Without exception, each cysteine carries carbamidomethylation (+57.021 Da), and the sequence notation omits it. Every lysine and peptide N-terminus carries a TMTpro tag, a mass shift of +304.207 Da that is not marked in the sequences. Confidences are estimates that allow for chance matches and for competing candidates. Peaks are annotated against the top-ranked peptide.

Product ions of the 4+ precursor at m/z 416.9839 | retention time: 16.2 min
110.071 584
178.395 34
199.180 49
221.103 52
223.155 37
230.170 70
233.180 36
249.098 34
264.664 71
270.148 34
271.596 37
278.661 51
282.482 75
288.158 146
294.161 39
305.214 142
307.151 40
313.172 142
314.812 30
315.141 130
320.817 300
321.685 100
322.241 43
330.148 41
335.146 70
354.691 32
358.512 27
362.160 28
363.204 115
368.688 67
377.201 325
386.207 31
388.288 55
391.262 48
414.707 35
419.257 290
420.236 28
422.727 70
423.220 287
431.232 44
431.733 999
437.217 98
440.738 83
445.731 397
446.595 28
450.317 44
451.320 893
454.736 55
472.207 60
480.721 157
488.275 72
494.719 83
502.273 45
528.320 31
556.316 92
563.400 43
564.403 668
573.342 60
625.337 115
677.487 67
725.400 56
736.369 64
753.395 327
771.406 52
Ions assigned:
110.071 Imm-H
270.148 b2-NH3++
278.661 b2++
305.214 intact tag
313.172 b3-H3PO4++
330.148 b5+++
362.160 b3++
377.201 b4-H3PO4++
391.262 a1
419.257 b1
445.731 b5-H3PO4++
451.320 y1
494.719 b5++
502.273 b6-H3PO4++
528.320 a2
556.316 b2
564.403 y2
625.337 b3-H3PO4
677.487 y3
753.395 b4-H3PO4
First choice: NHS[+79.9663]QHILK, high
Error: +0.5 ppm | Bond coverage: 6 of 7 | From protein: Rho GTPase-activating protein 15 (ARHGAP15, Q53QZ3) | Protein's organism: Homo sapiens | Precursor neutral mass: 1663.906 Da | Stretches of unproven order: Q4-H5

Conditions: Biological source: Homo sapiens. Experimental condition: extract: phosphopeptide enrichment (Fe-NTA). Protein digestion was performed with trypsin. Tandem mass spectra were obtained on Orbitrap Fusion Lumos by means of HCD fragmentation.